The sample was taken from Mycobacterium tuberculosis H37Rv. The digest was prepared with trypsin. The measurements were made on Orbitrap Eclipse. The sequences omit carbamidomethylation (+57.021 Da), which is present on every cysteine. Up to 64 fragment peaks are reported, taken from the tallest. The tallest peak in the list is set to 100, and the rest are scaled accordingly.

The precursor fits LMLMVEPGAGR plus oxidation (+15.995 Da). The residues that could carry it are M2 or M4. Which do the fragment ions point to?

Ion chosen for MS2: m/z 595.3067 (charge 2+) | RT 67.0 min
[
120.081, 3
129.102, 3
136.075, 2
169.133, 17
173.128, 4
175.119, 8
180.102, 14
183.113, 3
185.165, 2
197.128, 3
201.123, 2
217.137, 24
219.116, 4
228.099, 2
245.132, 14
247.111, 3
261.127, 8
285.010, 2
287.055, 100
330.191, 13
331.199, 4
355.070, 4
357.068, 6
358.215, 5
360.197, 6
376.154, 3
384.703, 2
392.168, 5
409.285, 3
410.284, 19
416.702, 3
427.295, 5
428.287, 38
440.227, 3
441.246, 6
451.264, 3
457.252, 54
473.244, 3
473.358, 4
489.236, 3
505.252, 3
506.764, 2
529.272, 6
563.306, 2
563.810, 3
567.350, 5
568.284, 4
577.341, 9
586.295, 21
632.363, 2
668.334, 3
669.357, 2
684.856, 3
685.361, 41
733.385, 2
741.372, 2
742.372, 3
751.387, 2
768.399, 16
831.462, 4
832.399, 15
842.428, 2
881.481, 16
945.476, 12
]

Modified at M4: LMLM[+15.9949]VEPGAGR. b2 at 245.132, y8 at 832.399 and y9 at 945.476 can be explained by M4 but not by M2.

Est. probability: 99%
Fragment assignments:
175.119: y1
217.137: a2
245.132: b2
358.215: b3
360.197: y4
376.154: internal M[+15.9949]VE
384.703: y8-64(2+)
392.168: internal MLM[+15.9949]
416.702: y8(2+)
440.227: y5-17
441.246: y9-64(2+)
457.252: y5
473.244: y9(2+)
489.236: internal LM[+15.9949]VE
505.252: b4
563.306: precursor-64(2+)
563.810: precursor-64(2+) M+1
568.284: y6-18
586.295: y6
668.334: y7-17
685.361: y7
768.399: y8-64
832.399: y8
881.481: y9-64
945.476: y9